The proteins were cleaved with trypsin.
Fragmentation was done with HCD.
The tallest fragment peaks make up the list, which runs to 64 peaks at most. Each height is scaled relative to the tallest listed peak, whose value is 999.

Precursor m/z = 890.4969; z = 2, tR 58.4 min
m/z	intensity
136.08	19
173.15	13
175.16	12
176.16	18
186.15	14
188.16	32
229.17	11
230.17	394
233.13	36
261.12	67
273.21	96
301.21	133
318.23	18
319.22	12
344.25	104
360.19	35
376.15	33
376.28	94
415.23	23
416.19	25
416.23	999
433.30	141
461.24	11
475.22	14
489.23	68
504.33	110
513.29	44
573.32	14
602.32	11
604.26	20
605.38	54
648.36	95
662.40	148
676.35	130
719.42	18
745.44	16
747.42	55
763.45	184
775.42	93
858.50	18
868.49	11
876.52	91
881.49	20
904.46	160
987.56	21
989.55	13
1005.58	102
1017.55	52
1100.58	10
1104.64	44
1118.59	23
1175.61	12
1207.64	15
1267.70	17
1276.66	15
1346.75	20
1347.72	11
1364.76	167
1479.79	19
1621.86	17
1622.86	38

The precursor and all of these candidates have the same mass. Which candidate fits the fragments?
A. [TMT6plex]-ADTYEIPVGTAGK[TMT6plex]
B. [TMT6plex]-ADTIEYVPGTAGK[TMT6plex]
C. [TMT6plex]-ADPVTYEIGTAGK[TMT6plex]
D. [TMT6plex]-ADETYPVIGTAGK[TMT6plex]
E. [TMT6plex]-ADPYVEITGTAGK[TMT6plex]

The answer is E. Number of matched b and y ions: 13 for A, 13 for B, 15 for C, 13 for D and 21 for E.

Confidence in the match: almost certain
Identified fragments: 136.08 imm(Y), 230.17 tag ion, 233.13 internal-PY-CO, 261.12 internal-PY, 273.21 a1, 301.21 b1, 360.19 internal-PYV, 376.15 internal-DPY, 376.28 y1, 416.23 b2, 433.30 y2, 475.22 internal-DPYV, 489.23 internal-PYVE, 504.33 y3, 513.29 b3, 602.32 internal-PYVEI, 605.38 y4, 648.36 a4, 662.40 y5, 676.35 b4, 745.44 y6-H2O, 747.42 a5, 763.45 y6, 775.42 b5, 881.49 parent-H2O^2+, 904.46 b6, 987.56 y8-H2O, 989.55 a7, 1005.58 y8, 1017.55 b7, 1100.58 b8-H2O, 1104.64 y9, 1118.59 b8, 1175.61 b9, 1267.70 y10, 1276.66 b10, 1346.75 y11-H2O, 1364.76 y11, 1479.79 y12